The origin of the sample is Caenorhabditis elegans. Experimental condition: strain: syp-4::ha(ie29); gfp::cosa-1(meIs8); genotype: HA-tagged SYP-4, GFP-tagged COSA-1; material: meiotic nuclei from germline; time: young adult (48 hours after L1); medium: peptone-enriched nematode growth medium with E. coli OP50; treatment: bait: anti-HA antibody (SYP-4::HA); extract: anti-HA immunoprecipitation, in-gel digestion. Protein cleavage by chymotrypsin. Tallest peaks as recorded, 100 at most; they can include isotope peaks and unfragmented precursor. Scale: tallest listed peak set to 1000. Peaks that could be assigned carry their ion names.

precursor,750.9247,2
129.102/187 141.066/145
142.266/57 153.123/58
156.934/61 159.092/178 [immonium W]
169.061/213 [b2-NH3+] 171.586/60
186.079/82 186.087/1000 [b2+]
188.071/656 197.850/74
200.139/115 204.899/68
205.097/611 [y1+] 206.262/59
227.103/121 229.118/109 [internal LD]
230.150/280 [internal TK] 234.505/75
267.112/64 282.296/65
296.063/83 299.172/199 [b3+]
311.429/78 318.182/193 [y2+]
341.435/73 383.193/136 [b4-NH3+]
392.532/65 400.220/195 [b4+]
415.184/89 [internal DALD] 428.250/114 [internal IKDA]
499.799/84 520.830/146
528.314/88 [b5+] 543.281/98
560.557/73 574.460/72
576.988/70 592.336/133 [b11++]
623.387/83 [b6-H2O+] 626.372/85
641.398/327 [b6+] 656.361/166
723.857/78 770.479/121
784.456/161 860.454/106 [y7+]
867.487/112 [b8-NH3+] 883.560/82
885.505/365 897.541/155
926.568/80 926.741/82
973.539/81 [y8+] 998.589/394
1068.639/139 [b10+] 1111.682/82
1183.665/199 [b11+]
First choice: ANITKIKDALDLW - 99%
Formula: C69H113N17O20
Theoretical neutral mass: 1499.8348 Da
Protein: Matrin-type domain-containing protein (prp-9, Q22469)
Organism: Caenorhabditis elegans
Residues whose order the peaks leave open: A1-N2, K7-L10